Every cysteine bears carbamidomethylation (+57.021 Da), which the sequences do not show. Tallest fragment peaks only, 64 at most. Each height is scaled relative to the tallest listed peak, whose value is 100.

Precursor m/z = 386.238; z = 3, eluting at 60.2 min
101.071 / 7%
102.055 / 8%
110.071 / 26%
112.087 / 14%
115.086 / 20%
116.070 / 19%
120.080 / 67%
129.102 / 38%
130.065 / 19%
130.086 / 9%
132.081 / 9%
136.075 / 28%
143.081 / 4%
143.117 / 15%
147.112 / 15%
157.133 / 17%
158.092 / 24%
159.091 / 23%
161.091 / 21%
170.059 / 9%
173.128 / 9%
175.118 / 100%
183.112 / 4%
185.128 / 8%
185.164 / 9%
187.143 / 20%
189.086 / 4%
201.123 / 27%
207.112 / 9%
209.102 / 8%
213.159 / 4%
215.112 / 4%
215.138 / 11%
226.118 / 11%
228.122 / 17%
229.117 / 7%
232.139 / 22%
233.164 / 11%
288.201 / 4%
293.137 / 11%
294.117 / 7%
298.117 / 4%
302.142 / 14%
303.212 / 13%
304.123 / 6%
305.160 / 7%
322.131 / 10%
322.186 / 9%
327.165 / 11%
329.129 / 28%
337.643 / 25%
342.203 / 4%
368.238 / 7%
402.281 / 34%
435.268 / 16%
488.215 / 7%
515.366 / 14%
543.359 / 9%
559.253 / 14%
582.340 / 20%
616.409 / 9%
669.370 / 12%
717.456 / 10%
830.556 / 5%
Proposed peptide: PQTLTTIVKR
Conf.: 99%
Also possible: n/a
Modified residues: none; Calculated monoisotopic mass: 1155.6976 Da; Matched intensity: 25%; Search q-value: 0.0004; Source protein: Grancalcin (GCA, P28676); Location: 157-166; Species: Homo sapiens; Neutral mass: 1155.692 Da; Residues the ladder does not order: P1-Q2
Fragment annotation: 175.12 y(1) | 303.21 y(2) | 402.28 y(3) | 515.37 y(4) | 616.41 y(5) | 717.46 y(6) | 226.12 b(2) | 327.17 b(3) | 158.09 y(1)-NH3 | 101.07 Imm-Q | 112.09 Imm-R-NH3

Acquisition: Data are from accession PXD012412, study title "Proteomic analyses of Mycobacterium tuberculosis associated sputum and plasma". The study covers Mycobacterium tuberculosis and Homo sapiens. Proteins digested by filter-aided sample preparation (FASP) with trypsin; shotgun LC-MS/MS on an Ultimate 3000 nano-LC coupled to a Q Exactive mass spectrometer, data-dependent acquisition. Sample conditions: extract: FASP tryptic digest. The proteins had been digested by trypsin. Fragmentation: HCD; instrument: Q Exactive.